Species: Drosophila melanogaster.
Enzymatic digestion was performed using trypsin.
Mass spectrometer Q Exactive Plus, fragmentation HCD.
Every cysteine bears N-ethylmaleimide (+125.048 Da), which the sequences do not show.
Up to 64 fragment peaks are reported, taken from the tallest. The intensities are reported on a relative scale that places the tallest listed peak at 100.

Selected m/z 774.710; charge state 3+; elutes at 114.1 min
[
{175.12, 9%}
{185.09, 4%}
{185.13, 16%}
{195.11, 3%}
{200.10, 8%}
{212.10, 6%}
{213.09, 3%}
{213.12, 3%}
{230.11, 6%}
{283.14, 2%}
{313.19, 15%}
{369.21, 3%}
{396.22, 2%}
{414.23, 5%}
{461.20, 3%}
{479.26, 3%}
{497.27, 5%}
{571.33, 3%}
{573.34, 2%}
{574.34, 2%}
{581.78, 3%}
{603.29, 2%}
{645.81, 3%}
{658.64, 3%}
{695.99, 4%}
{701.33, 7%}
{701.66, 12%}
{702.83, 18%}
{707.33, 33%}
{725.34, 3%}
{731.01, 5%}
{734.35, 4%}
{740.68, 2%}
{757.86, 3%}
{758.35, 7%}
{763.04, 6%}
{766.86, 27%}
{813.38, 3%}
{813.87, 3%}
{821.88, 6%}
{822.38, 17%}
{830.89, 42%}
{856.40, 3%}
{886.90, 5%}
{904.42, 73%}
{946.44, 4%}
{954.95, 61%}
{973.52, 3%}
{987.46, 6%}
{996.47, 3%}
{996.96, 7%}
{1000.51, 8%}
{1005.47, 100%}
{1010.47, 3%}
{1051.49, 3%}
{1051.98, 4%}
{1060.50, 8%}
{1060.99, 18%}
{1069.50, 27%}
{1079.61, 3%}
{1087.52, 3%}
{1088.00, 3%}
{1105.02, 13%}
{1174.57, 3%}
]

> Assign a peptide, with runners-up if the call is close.
LAQTTFQQNQAEIEEMRER
Match confidence: 0.99
Also possible: none

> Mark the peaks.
{"y1": 175.12, "b2": 185.13, "AQ internal": 200.10, "QT-H2O internal": 212.10, "QT internal": 230.11, "b3": 313.19, "b4-H2O": 396.22, "b4": 414.23, "b5-H2O": 497.27, "y9++": 581.78, "y10++": 645.81, "y11++": 702.83, "y12-H2O++": 757.86, "y12-NH3++": 758.35, "y12++": 766.86, "y13-H2O++": 821.88, "y13-NH3++": 822.38, "y13++": 830.89, "y14++": 904.42, "y15-NH3++": 946.44, "y15++": 954.95, "y16-H2O++": 996.47, "y16-NH3++": 996.96, "y16++": 1005.47, "y17-H2O++": 1060.50, "y17-NH3++": 1060.99, "y17++": 1069.50, "y18++": 1105.02}

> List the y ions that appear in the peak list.
y1, y9, y10, y11, y12, y13, y14, y15, y16, y17 and y18.

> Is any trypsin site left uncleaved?
1 skipped, after R17.

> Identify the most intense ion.
You are looking at y16++ at m/z 1005.47, which corresponds to the last 16 residues (TTFQQNQAEIEEMRER), charge 2+.